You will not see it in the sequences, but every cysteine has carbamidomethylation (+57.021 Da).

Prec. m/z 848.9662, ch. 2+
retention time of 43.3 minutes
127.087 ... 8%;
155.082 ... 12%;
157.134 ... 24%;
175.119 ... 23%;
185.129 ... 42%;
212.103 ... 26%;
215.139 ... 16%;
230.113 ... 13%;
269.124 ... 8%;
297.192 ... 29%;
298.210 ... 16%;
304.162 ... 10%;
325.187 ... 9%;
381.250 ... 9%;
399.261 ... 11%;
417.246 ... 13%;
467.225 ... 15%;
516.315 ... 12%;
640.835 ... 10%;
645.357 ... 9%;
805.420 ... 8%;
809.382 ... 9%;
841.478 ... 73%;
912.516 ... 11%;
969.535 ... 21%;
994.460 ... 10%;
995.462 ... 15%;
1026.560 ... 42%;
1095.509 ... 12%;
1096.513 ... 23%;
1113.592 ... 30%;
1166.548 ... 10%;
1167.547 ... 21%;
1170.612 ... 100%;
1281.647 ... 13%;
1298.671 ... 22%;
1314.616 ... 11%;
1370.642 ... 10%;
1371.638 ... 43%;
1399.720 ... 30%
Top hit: AIITQGSGGAPVEVIER (99%)
Modified residues: none; Matched intensity: 66%; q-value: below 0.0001; Source protein: HTH cro/C1-type domain-containing protein (FRAAL5620, Q0RE59); Stretches of unproven order: A1-I2, P11-V12
Assignments: 175.119: y1, 304.162: y2, 417.246: y3, 516.315: y4, 645.357: y5, 841.478: y7, 912.516: y8, 969.535: y9, 1026.560: y10, 1113.592: y11, 1170.612: y12, 1298.671: y13, 1399.720: y14, 185.129: b2, 298.210: b3, 399.261: b4, 1281.647: y13-NH3, 640.835: y13-H2O^2, 381.250: b4-H2O, 157.134: a2, 215.139: internal IT, 230.113: internal TQ
Apparently also in the isolation window: GPGIGFATGQGAVDYER/2 at m/z 847.91, with 155.082: b2, 212.103: b3, 325.187: b4, 467.225: y3, 809.382: y7, 994.460: y9, 1095.509: y10, 1166.548: y11, 1370.642: y13

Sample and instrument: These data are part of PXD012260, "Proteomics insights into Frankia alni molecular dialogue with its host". Biological source: Frankia alni ACN14a. Experimental condition: strain: ACN14a. Proteolysis was carried out with trypsin. MS/MS acquired on Q Exactive.